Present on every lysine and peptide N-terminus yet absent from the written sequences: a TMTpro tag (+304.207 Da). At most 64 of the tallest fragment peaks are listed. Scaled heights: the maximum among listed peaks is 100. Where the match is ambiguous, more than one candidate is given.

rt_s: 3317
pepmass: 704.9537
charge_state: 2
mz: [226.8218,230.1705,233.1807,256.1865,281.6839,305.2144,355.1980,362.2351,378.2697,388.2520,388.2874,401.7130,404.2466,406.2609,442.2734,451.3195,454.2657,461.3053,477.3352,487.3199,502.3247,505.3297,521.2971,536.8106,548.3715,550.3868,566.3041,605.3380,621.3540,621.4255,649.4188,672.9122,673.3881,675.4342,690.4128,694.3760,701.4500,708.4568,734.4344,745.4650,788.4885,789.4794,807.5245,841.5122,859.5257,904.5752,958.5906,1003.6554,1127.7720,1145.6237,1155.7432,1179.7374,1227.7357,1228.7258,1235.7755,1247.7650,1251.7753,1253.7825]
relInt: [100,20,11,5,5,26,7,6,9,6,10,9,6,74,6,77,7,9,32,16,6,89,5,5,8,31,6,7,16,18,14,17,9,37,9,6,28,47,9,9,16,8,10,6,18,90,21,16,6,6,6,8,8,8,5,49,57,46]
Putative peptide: TVPVSAVK
Confidence in the match: 0.99
Could also be: none
PTMs: only the fixed ones; Precursor error: -1.3 ppm; Bond coverage: 7 of 7; Organism: Bdellovibrio bacteriovorus; Measured neutral mass: 1407.893 Da; Residues whose order the peaks leave open: none
Peaks accounted for: 904.5752: y6; 505.3297: b2; 451.3195: y1; 406.2609: b1; 708.4568: y4; 477.3352: a2; 550.3868: y2; 701.4500: b4; 305.2144: intact tag; 958.5906: b7; 621.4255: y3; 859.5257: b6; 487.3199: b2-18; 788.4885: b5; 1003.6554: y7; 807.5245: y5; 378.2697: a1; 355.1980: PVSA internal; 454.2657: PVSAV internal; 841.5122: b6-18; 502.3247: y7^2

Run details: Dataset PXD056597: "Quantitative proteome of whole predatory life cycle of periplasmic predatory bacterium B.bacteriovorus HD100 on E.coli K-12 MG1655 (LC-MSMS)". The sample was prepared from Bdellovibrio bacteriovorus HD100. Recorded for this sample: strain: HD100 and K-12 MG1655; material: cell pellet; genotype: wild type; medium: Ca/HEPES buffer. Enzyme: trypsin. Data were collected on Orbitrap Fusion Lumos.